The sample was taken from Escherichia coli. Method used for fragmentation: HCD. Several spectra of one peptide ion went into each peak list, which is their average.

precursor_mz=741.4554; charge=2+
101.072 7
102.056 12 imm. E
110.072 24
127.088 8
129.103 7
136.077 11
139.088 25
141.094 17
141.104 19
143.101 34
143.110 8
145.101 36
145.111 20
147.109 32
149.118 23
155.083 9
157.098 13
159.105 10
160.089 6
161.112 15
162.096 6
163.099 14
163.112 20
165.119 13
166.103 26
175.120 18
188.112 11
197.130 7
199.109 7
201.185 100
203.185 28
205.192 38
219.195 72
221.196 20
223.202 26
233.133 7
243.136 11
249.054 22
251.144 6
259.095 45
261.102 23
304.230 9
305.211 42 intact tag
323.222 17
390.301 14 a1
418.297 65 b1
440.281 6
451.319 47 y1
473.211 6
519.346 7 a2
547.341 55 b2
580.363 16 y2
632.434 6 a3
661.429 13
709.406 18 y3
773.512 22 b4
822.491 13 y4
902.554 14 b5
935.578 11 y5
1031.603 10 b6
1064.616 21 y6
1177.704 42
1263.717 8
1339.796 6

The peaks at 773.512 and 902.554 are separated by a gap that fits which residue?
The gap is 129.042, which matches glutamate (E), residue mass 129.043.

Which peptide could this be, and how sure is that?
  (+304.21)-IELIEEK(+304.21): confident

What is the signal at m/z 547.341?
The peak at m/z 547.341 belongs to b2, i.e. the first 2 residues (IE), charge 1+.

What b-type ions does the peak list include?
b1, b2, b4, b5 and b6.

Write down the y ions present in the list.
y1, y2, y3, y4, y5 and y6.

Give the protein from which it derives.
Lactoylglutathione lyase (gloA, P0AC81), residues 121 to 127.